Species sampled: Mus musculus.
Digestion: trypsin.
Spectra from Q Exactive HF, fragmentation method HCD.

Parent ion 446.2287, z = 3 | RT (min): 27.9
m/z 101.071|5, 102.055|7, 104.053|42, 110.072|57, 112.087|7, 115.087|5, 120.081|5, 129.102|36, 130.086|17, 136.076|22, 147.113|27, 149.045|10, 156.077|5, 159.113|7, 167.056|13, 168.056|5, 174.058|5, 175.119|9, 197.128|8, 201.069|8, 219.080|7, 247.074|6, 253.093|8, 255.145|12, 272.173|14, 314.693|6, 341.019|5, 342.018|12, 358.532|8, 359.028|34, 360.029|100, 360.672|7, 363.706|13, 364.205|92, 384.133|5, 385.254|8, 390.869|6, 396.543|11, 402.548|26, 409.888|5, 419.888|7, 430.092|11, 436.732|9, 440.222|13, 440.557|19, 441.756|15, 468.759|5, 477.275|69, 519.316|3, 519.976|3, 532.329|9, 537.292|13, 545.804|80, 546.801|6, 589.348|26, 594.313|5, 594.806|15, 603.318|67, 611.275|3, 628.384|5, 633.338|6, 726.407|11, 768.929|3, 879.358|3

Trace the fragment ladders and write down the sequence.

Charge 3+ and m/z 446.2287 put the neutral mass of the precursor at 1335.664 Da.

y series, read from the C-terminus, starting from water plus a proton (19.018):
y1 175.119: +156.101 = R
y2 272.173: +97.054 = P
y3 385.254: +113.081 = L/I
y4 532.329: +147.075 = F
y5 589.348: +57.019 = G
y6 726.407: +137.059 = H
MH+ exceeds the last y ion by 610.26, corresponding to residues left unassigned

b fragments, read from the N-terminus, starting with one proton (1.007):
b2 247.074: +246.067 = possibly D + M
b3 384.133: +137.059 = H
b5 611.275: +227.142 = possibly A + R, or L/I + N, or Q + V

The steps fix <gap 246.067>H<gap 227.142>HGFLPR, where a mass stands for residues that they leave open. Leu and Ile weigh the same, so both are written L.

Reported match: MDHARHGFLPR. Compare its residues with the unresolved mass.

MD weighs 246.067, for the gap of 246.067.
AR weighs 227.138, for the gap of 227.142.
The peptide's calculated mass is 1335.662 Da.

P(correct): 99%
Fragment assignments: 364.205 y9+++, 545.804 y9++, 477.275 y8++, 603.318 y10++, 110.072 Imm-H, 104.053 Imm-M, 589.348 y5, 402.548 y10+++, 440.557 prec-NH3+++, 594.806 y10-NH3++, 441.756 y7++, 272.173 y2, 537.292 y9-NH3++, 440.222 prec-H2O+++, 363.706 y6++, 255.145 y2-NH3, 726.407 y6, 175.119 y1, 532.329 y4, 385.254 y3, 253.093 int(DH), 112.087 Imm-R-NH3, 219.080 a2, 247.074 b2, 594.313 y10-H2O++, 384.133 b3, 468.759 y8-NH3++, 120.081 Imm-F, 611.275 b5